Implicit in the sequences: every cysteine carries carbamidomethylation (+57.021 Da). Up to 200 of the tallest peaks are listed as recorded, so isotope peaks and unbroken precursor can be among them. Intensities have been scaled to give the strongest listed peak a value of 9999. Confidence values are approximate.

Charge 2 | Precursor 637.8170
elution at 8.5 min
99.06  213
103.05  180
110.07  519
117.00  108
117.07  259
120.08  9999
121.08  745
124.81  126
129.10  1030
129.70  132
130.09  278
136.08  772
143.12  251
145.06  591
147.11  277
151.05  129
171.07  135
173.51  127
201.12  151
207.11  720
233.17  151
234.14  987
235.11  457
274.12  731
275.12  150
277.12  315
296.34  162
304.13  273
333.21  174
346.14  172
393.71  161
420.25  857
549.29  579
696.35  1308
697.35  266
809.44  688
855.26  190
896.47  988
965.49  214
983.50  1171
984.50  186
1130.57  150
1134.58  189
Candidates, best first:
1. GSFSSLFESVSK, confident, 99%
Share of listed intensity explained: 85%
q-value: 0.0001
Measured neutral mass: 1273.619 Da
Order taken from the database: G1-S2
Ions assigned:
a2	117.07
F immonium	120.08
F immonium M+1	121.08
y1-H2O	129.10
y1-NH3	130.09
b2	145.06
y1	147.11
internal SL	201.12
internal SF-CO	207.11
y2	234.14
internal SF	235.11
b3-H2O	274.12
b3-H2O M+1	275.12
internal FE	277.12
y3	333.21
y4	420.25
y5	549.29
y6	696.35
y6 M+1	697.35
y7	809.44
y8	896.47
y9-H2O	965.49
y9	983.50
y9 M+1	984.50
y10	1130.57

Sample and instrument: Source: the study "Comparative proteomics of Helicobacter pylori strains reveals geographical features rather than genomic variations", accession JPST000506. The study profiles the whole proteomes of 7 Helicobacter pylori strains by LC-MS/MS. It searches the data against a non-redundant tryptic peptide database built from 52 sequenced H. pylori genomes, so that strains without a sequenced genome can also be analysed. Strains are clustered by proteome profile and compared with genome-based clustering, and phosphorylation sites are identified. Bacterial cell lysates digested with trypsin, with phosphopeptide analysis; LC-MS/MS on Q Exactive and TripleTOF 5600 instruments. Sample details: organism: Helicobacter pylori. Cleavage enzyme: trypsin.